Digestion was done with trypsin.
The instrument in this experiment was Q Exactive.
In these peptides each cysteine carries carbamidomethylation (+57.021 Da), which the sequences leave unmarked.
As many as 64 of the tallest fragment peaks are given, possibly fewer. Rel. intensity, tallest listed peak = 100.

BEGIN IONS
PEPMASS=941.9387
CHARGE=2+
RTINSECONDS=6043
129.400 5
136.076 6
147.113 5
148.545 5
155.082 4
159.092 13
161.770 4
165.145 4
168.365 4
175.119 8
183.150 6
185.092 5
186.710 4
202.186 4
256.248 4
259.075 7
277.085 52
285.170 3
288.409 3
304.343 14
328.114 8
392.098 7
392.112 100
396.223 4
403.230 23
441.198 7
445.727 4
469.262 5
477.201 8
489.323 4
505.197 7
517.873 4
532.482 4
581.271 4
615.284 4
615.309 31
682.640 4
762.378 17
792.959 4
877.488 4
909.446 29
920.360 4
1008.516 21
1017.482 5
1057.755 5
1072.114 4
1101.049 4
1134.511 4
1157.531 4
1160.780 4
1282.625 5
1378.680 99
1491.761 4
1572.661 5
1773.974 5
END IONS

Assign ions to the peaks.
mz,ion
175.119,y1 +R
403.230,y3 +VE
615.309,y5 +PD
762.378,y6 +F
909.446,y7 +F
1008.516,y8 +V
1378.680,y11 +PSW
1491.761,y12 +L
277.085,b2 +M(ox)E
392.112,b3 +D
505.197,b4 +L
259.075,b2-H2O
328.114,b3-CH4SO
441.198,b4-CH4SO
477.201,a4
185.092,int PS
159.092,Imm-W

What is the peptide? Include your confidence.
M(ox)EDLPSWVFFPDVER [near certain, 99%]

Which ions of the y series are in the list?
y1, y3, y5, y6, y7, y8, y11 and y12.

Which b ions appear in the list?
b2, b3 and b4.

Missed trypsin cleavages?
Missed cleavages: none.